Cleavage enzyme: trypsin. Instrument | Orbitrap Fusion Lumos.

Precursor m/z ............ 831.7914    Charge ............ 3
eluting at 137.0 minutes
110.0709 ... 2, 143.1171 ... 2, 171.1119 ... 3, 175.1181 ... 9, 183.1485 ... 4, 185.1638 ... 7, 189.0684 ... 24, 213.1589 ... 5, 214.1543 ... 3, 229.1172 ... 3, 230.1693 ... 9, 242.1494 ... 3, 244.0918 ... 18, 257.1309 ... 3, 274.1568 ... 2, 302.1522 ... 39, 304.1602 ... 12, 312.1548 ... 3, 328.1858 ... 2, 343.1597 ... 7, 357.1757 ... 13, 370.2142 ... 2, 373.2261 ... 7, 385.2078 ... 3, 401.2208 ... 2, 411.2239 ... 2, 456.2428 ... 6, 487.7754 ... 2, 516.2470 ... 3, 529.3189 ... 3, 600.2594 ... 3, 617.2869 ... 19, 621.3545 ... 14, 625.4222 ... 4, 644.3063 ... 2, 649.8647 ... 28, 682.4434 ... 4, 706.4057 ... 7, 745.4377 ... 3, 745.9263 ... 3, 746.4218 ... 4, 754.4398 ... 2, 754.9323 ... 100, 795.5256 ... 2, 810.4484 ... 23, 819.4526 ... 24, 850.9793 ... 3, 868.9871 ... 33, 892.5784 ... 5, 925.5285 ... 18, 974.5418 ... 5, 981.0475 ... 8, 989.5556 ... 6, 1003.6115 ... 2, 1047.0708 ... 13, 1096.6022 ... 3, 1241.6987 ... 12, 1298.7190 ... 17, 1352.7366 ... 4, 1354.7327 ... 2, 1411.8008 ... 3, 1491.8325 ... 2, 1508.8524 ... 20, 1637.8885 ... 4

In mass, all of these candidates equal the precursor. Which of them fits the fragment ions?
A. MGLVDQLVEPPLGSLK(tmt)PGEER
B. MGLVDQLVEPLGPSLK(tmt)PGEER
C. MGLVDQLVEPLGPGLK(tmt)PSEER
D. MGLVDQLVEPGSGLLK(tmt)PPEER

The answer is C, MGLVDQLVEPLGPGLK(tmt)PSEER.

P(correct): 99%
Matched peaks: {"143.1171": "internal-GL-CO", "171.1119": "internal-GL", "175.1181": "y1", "185.1638": "internal-LV-CO", "189.0684": "b2", "213.1589": "internal-LV", "214.1543": "internal-QL-CO", "229.1172": "internal-VE", "230.1693": "tag ion", "242.1494": "internal-QL", "244.0918": "internal-DQ", "274.1568": "a3", "302.1522": "b3", "304.1602": "y2", "328.1858": "internal-LVD", "343.1597": "internal-VDQ", "357.1757": "internal-DQL", "373.2261": "a4", "385.2078": "internal-GLVD", "401.2208": "b4", "456.2428": "internal-LVDQ", "487.7754": "y6^2", "516.2470": "b5", "600.2594": "y5-NH3", "617.2869": "y5", "621.3545": "y9^2", "625.4222": "internal-PGLK(tmt)", "644.3063": "b6", "649.8647": "y10^2", "706.4057": "y11^2", "745.9263": "y12-H2O^2", "746.4218": "y12-NH3^2", "754.9323": "y12^2", "810.4484": "y13-H2O^2", "819.4526": "y13^2", "868.9871": "y14^2", "925.5285": "y15^2", "974.5418": "y6", "981.0475": "y16-NH3^2", "989.5556": "y16^2", "1047.0708": "y17^2", "1096.6022": "y18^2", "1241.6987": "y9", "1298.7190": "y10", "1411.8008": "y11", "1491.8325": "y12-NH3", "1508.8524": "y12", "1637.8885": "y13"}